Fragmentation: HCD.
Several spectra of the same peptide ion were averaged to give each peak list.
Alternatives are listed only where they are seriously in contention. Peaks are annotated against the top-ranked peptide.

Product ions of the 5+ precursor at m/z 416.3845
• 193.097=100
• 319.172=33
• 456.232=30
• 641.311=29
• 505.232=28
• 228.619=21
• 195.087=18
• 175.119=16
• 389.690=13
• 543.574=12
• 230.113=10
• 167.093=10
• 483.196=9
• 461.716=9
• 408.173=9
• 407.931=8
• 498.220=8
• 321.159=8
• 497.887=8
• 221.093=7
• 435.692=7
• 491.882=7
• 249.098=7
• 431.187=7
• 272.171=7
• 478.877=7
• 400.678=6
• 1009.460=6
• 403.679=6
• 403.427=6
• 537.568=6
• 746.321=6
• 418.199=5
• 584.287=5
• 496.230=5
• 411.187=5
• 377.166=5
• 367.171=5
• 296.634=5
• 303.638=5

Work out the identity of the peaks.
* 175.119 = y(1)+ +R
* 319.172 = y(3)+ +GS
* 456.232 = y(4)+ +H
* 228.619 = y(4)++
* 584.287 = y(5)+ +Q
* 641.311 = y(6)+ +G
* 321.159 = y(6)++
* 389.690 = y(7)++ +H
* 418.199 = y(8)++ +G
* 461.716 = y(9)++ +S
* 1009.460 = y(10)+ +S
* 505.232 = y(10)++
* 478.877 = y(15)+++
* 746.321 = y(16)++ +G
* 497.887 = y(16)+++
* 543.574 = y(17)+++ +H
* 221.093 = b(2)+ +GY
* 496.230 = y(10)-H2O++
* 193.097 = a(2)+
* 167.093 = HG-CO internal
* 195.087 = HG internal
* 230.113 = TQ internal
* 367.171 = TQH internal
* 498.220 = y(16)+++ iso1

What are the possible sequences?
1. GYTQHGSGSGHSSGHGQHGSR, probability 0.99

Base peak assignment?
m/z 193.097 = a(2)+; the first 2 residues (GY), charge 1+, minus CO.

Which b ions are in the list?
b2.